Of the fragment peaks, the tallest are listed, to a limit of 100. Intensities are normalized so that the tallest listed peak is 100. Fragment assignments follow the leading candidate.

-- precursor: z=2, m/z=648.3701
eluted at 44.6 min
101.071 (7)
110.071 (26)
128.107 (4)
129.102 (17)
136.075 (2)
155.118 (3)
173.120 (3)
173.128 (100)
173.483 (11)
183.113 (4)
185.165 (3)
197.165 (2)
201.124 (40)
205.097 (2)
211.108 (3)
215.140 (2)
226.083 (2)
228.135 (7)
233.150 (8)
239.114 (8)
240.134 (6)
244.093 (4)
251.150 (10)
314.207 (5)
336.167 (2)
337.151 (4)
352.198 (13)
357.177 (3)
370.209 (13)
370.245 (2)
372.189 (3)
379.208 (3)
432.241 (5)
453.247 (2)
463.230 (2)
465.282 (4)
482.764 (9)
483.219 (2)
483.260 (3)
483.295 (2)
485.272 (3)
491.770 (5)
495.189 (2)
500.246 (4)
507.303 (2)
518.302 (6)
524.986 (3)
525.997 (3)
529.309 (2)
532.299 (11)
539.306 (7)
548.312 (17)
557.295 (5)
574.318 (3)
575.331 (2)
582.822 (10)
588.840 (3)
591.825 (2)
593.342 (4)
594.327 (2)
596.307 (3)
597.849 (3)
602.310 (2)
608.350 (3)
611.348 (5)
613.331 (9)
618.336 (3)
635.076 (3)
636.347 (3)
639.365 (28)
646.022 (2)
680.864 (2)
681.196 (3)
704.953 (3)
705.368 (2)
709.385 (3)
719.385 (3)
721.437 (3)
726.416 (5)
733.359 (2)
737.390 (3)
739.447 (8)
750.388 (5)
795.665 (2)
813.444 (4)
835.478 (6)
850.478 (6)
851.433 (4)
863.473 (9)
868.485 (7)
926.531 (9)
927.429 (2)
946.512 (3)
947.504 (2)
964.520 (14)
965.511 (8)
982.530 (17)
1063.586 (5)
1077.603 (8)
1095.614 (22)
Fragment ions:
m/z 101.071: immonium Q
m/z 110.071: immonium H
m/z 173.128: a2+
m/z 183.113: b2-H2O+
m/z 201.124: b2+
m/z 215.140: y2-H2O+
m/z 226.083: internal-NE-H2O
m/z 228.135: internal-LN
m/z 233.150: y2+
m/z 239.114: internal-HT
m/z 244.093: internal-NE
m/z 251.150: internal-LH
m/z 314.207: b3+
m/z 352.198: y3-H2O+
m/z 357.177: internal-LNE
m/z 370.209: y3+
m/z 370.245: internal-KQL
m/z 372.189: internal-NEK
m/z 379.208: internal-QLH
m/z 465.282: y4-H2O+
m/z 482.764: y8-H2O++
m/z 483.260: y8-NH3++
m/z 483.295: y4+
m/z 485.272: internal-LNEK
m/z 491.770: y8++
m/z 500.246: internal-NEKQ
m/z 507.303: internal-KQLH
m/z 532.299: b9++
m/z 539.306: y9-H2O++
m/z 548.312: y9++
m/z 557.295: b5+
m/z 582.822: b10++
m/z 588.840: y10-H2O++
m/z 593.342: y5-H2O+
m/z 594.327: y5-NH3+
m/z 597.849: y10++
m/z 611.348: y5+
m/z 639.365: p-H2O++
m/z 721.437: y6-H2O+
m/z 739.447: y6+
m/z 813.444: b7+
m/z 850.478: y7-H2O+
m/z 868.485: y7+
m/z 926.531: b8+
m/z 964.520: y8-H2O+
m/z 965.511: y8-NH3+
m/z 982.530: y8+
m/z 1063.586: b9+
m/z 1077.603: y9-H2O+
m/z 1095.614: y9+
Shortlist:
1) TVLNEKQLHTL (high)
Modifications: none
Bonds covered: 10 of 10
Precursor neutral mass: 1294.726 Da
Order not fixed by the main ion series: none

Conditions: The sample originates from Homo sapiens. Recorded for this sample: run type: fraction series; strain: SK-N-MC expressing HLA-A*02:01; material: cells; health: Ewing sarcoma; treatment: interferon gamma; dose: 100 IU/mL; time: 24 h; extract: HLA class I peptides (bb7.2 immunoprecipitation); fraction: 8. No protease step here; the peptides were measured undigested. Instrument: Orbitrap Fusion, HCD.